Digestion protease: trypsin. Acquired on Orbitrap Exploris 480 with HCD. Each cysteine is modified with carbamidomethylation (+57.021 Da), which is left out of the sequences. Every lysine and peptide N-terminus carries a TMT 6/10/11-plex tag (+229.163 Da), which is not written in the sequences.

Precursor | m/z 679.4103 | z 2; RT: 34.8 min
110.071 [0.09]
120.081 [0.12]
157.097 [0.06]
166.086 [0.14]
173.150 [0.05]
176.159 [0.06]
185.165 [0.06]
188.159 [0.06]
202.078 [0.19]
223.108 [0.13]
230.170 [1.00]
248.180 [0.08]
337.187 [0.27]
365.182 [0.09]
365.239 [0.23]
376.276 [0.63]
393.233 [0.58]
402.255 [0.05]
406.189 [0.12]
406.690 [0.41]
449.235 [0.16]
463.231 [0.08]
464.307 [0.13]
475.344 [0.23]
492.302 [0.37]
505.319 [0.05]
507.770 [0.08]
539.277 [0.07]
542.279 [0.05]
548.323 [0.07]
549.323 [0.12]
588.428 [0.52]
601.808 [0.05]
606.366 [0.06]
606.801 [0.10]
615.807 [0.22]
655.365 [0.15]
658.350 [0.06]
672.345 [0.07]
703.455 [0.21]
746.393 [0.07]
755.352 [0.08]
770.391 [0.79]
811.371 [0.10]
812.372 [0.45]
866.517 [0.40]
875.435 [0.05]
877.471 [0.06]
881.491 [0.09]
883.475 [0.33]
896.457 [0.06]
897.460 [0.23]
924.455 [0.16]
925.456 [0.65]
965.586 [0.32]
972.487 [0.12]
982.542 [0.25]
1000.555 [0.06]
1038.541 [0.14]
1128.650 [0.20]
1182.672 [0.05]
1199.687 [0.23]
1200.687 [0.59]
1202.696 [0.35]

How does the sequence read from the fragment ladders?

Neutral precursor mass: 1356.806 Da, from m/z 679.4103 at charge 2+.

Take water plus a proton (19.018) as the start and read the y series from the C-terminus:
y1 376.276: +357.258 = K(+229.16)
y2 475.344: +99.068 = V
y3 588.428: +113.084 = L/I
y4 703.455: +115.027 = D
y5 866.517: +163.062 = Y
y6 965.586: +99.069 = V
From the last y ion to the whole peptide (MH+): 392.23 = Y with the terminal +229.16

With a proton (1.007) as the starting point, the b ladder from the N-terminus reads:
b1 393.233: +392.226 = Y with the terminal +229.16
b2 492.302: +99.069 = V
b3 655.365: +163.063 = Y
b4 770.391: +115.026 = D
b5 883.475: +113.084 = L/I
b6 982.542: +99.067 = V
What is left from the last b ion to MH+ less water: 357.26 = K(+229.16)

Result: YVYDLVK, 1356.806 Da (calculated). The steps do not tell L from I, so the letters chosen there are not shown by the ladders.

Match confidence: 0.99
Peak annotations:
230.17 → tag ion
365.24 → a1
376.28 → y1
393.23 → b1
464.31 → a2
475.34 → y2
492.30 → b2
588.43 → y3
655.37 → b3
703.46 → y4
770.39 → b4
866.52 → y5
883.48 → b5
965.59 → y6
982.54 → b6